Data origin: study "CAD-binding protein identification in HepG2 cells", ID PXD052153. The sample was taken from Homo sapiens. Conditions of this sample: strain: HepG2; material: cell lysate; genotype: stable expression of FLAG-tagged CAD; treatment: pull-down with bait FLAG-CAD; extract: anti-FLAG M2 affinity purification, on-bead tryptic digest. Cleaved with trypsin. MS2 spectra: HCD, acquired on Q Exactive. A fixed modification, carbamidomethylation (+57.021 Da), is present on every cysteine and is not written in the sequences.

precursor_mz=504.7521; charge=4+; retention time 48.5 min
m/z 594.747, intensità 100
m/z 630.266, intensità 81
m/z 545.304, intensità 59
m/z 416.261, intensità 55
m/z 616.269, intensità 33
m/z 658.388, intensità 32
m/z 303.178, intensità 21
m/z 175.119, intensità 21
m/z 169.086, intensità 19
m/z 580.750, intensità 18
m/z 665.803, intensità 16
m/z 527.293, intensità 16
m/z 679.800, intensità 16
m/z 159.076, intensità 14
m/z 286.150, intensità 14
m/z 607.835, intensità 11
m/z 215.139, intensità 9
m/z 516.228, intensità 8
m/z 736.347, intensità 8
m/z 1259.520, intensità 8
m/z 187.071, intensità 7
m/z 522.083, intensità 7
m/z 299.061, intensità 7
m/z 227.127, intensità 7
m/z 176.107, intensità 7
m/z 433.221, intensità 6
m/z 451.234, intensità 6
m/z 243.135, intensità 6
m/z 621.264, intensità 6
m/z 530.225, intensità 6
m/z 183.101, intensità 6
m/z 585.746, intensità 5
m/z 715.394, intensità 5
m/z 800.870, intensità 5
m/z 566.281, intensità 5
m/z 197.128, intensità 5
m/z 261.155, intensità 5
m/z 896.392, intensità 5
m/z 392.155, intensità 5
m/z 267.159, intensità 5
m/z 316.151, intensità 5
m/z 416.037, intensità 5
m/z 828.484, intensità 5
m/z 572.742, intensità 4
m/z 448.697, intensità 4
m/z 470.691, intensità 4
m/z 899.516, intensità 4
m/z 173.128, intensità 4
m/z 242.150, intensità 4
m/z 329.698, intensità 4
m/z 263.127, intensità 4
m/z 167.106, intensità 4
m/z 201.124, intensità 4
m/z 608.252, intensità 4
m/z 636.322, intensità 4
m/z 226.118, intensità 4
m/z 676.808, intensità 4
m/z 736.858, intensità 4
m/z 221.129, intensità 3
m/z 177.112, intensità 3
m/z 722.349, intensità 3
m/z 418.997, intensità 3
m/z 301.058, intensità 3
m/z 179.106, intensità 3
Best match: FTAPQAELYEAVLEIQR plus a calcium ion in place of two protons (+37.947 Da), site not determined
Match confidence: probable
Source protein: Xaa-Pro aminopeptidase 3 (XPNPEP3, Q9NQH7)
Assigned peaks:
y1: 175.12
a2: 221.13
y2-17: 286.15
y2: 303.18
y5^2: 329.70
y3: 416.26
y4-18: 527.29
y4: 545.30
y5: 658.39
b11: 1259.52